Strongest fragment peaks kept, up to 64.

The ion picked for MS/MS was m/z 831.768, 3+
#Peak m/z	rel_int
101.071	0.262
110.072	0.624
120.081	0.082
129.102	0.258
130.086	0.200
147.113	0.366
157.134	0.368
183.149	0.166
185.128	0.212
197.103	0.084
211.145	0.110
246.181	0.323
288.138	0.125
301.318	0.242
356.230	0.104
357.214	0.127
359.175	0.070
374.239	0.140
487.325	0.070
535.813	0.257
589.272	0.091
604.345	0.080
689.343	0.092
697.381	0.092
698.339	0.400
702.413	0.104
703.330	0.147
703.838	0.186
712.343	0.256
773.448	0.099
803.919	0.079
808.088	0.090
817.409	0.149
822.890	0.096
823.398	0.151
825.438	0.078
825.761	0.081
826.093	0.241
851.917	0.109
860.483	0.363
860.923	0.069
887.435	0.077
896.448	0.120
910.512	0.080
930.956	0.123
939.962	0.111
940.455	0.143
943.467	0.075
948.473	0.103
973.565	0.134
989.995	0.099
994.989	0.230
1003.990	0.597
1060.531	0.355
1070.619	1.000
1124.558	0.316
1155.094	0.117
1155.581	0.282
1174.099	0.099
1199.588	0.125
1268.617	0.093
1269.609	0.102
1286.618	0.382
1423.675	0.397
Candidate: ALCAEADRLQQSHPLSASQIQVK 0.99
Mods: none
Calculated monoisotopic mass: 2492.2806 Da
Matched intensity: 82%
Protein: Spectrin alpha chain, non-erythrocytic 1 (Sptan1, P16546)
Taxon: Mus musculus
Precursor neutral mass: 2492.282 Da
Order not shown by the fragments: E5-D7, R8-L9
What each peak is: 147.113 y1, 246.181 y2, 374.239 y3, 487.325 y4, 702.413 y6, 773.448 y7, 860.483 y8, 973.565 y9, 1070.619 y10, 535.813 y10++, 604.345 y11++, 910.512 y16++, 1155.094 y21++, 808.088 y22+++, 185.128 b2, 288.138 b3, 359.175 b4, 943.467 b9, 1199.588 b11, 1286.618 b12, 1423.675 b13, 712.343 b13++, 817.409 b15++, 860.923 b16++, 896.448 b17++, 939.962 b18++, 1003.990 b19++, 1060.531 b20++, 1124.558 b21++, 1174.099 b22++, 129.102 y1-H2O, 130.086 y1-NH3, 356.230 y3-H2O, 357.214 y3-NH3, 1268.617 b12-H2O, 703.330 b13-H2O++, 851.917 b16-H2O++, 887.435 b17-H2O++, 930.956 b18-H2O++, 994.989 b19-H2O++, 157.134 a2, 825.761 parent-H2O+++, 826.093 parent-NH3+++, 183.149 internal-PL-CO, 211.145 internal-PL, 101.071 immonium Q, 110.072 immonium H, 703.838 b13-H2O++ M+1

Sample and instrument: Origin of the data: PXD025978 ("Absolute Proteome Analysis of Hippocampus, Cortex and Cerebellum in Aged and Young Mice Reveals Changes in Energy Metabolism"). Organism(s): Mus musculus. Protease: trypsin. Which instrument and fragmentation? Q Exactive HF and HCD.